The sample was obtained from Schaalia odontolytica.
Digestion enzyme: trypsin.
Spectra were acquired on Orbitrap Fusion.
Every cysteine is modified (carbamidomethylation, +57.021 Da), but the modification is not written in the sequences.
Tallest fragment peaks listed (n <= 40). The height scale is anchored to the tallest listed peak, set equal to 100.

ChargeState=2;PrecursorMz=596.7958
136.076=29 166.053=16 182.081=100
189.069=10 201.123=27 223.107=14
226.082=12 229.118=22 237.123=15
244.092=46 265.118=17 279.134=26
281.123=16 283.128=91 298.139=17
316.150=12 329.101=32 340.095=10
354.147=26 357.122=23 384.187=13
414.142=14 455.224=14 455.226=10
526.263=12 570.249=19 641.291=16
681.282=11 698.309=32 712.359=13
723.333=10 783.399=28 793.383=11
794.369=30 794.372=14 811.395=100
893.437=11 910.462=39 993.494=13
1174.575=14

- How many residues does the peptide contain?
  The peptide has 12 residues.

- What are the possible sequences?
  APTANADGLVTY
Estimated probability: 98%

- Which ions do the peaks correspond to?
  136.076 imm Y, 182.081 y_1, 201.123 internal VT, 244.092 internal ADG, 265.118 y_2-H2O, 283.128 y_2, 384.187 internal PTAN, 455.224 b_5, 526.263 b_6, 570.249 internal PTANAD, 641.291 b_7, 681.282 b_8-NH3, 698.309 b_8, 783.399 a_9, 793.383 b_9-H2O, 794.369 b_9-NH3, 811.395 b_9, 893.437 b_10-NH3, 910.462 b_10, 993.494 b_11-H2O

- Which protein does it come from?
  TonB-dependent receptor (APY09_02705, A0A0V8RZD2), residues 119 to 130; it is shared, with other genes numbering 1.

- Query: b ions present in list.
  b5, b6, b7, b8, b9 and b10.

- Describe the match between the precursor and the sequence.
  The computed m/z is 596.7959; the error is therefore -0.1 ppm.

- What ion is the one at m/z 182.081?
  m/z 182.081 is due to y_1, that is, the last residue (Y), charge 1+.